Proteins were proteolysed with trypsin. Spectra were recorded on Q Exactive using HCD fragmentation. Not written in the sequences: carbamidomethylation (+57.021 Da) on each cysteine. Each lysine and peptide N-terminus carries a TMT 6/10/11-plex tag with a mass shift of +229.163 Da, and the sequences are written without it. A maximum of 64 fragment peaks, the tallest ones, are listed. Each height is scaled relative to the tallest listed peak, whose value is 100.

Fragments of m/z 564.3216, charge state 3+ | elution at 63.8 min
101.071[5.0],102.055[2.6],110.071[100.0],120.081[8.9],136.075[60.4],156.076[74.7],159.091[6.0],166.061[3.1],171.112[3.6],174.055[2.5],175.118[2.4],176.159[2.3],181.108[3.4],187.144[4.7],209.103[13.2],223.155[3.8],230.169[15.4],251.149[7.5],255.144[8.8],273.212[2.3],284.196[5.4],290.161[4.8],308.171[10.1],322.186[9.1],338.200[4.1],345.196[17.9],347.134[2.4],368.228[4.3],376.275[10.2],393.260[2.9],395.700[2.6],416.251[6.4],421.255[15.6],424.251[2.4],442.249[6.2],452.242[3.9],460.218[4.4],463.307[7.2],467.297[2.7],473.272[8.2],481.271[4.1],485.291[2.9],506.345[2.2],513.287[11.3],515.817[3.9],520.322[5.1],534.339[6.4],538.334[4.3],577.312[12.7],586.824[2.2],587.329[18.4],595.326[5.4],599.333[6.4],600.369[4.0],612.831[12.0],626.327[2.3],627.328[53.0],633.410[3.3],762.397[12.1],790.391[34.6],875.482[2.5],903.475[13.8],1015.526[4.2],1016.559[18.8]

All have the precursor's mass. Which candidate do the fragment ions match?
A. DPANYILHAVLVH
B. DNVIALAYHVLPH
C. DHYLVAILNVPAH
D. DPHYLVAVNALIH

A, DPANYILHAVLVH. Matched b and y ions stand at 15 for A, 2 for B, 2 for C and 5 for D.

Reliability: near certain
Annotated peaks:
- 156.076: y1
- 255.144: y2
- 368.228: y3
- 467.297: y4
- 538.334: y5
- 338.200: y6++
- 345.196: b1
- 442.249: b2
- 513.287: b3
- 627.328: b4
- 790.391: b5
- 903.475: b6
- 1016.559: b7
- 577.312: b8++
- 612.831: b9++
- 485.291: a3
- 599.333: a4
- 762.397: a5
- 875.482: a6
- 171.112: int AV
- 181.108: int HA-CO
- 209.103: int HA
- 223.155: int LH-CO
- 251.149: int LH
- 284.196: int AVL
- 308.171: int HAV
- 322.186: int LHA
- 421.255: int LHAV
- 110.071: Imm-H
- 136.075: Imm-Y
- 230.169: intact tag